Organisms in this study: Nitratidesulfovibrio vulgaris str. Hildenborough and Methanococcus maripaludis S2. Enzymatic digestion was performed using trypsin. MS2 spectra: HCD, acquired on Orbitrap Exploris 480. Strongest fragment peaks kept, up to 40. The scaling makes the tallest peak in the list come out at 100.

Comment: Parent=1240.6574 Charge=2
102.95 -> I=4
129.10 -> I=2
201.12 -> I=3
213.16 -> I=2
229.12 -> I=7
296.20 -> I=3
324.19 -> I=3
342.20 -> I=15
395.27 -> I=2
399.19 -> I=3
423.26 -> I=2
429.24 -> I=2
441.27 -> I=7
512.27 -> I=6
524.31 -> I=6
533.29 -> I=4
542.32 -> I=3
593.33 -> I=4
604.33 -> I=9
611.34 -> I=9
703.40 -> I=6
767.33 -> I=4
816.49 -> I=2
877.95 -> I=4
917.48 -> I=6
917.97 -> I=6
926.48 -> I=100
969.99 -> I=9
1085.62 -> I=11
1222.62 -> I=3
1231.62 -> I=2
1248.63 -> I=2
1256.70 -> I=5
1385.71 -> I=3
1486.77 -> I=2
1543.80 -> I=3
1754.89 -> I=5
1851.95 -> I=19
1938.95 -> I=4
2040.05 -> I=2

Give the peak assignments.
[(926.48, "y19++"), (1851.95, "y19+"), (342.20, "b3+"), (1085.62, "y11+"), (969.99, "y20++"), (604.33, "y6+"), (611.34, "b6-H2O+"), (229.12, "b2+"), (441.27, "b4+"), (917.97, "y19-NH3++"), (917.48, "y19-H2O++"), (703.40, "y7+"), (524.31, "b5-H2O+"), (1754.89, "y18+"), (1256.70, "y13+"), (533.29, "y5+"), (877.95, "y18++"), (542.32, "b5+"), (201.12, "a2+"), (324.19, "b3-H2O+"), (1543.80, "y16+"), (1385.71, "y14+"), (816.49, "y8+"), (2040.05, "y21+"), (129.10, "y1-H2O+"), (1486.77, "y15+"), (213.16, "VI internal"), (423.26, "b4-H2O+"), (429.24, "y4-NH3+")]

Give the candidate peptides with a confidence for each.
#1 EVIVTSPPNGTEGNPATLVASDIAK (confidence 0.99)

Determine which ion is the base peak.
The ion at m/z 926.48 is y19++, corresponding to the last 19 residues (PPNGTEGNPATLVASDIAK), charge 2+.

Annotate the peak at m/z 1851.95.
m/z 1851.95 is labelled y19+, which refers to the last 19 residues (PPNGTEGNPATLVASDIAK), charge 1+.

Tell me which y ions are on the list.
y5, y6, y7, y8, y11, y13, y14, y15, y16, y18, y19, y20 and y21.